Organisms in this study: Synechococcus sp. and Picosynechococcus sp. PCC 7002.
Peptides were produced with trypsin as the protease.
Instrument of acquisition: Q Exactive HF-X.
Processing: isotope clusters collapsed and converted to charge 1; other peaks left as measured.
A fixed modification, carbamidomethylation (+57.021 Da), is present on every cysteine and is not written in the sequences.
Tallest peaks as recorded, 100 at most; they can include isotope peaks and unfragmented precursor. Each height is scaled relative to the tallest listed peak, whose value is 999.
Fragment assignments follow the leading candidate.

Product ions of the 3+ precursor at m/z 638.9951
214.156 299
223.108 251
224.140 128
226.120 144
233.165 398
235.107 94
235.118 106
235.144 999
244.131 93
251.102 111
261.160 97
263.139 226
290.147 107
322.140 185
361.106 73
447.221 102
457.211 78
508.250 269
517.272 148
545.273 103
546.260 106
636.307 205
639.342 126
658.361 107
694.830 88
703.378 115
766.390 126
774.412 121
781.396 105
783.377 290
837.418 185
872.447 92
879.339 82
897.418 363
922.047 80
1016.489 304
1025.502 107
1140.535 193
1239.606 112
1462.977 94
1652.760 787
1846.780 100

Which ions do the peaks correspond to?
226.120 -> y3++ +FER | 508.250 -> y4 +G | 636.307 -> y5 +Q | 783.377 -> y6 +F | 897.418 -> y7 +N | 1025.502 -> y8 +K | 1140.535 -> y9 +D | 1239.606 -> y10 +V | 837.418 -> y14++ | 224.140 -> b2-H2O | 545.273 -> b5-H2O | 546.260 -> b5-NH3 | 658.361 -> b6-H2O | 872.447 -> b8-H2O | 214.156 -> a2 | 322.140 -> internal SYA

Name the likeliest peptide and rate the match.
QLSYALVDKNFQGFER
Probability: 99%

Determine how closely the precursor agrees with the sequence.
Since the calculated m/z is 638.9951, the error works out to 0.0 ppm.

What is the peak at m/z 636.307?
m/z 636.307 is labelled y5, which refers to the last 5 residues (QGFER), charge 1+.

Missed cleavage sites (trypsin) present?
1 skipped, after K9.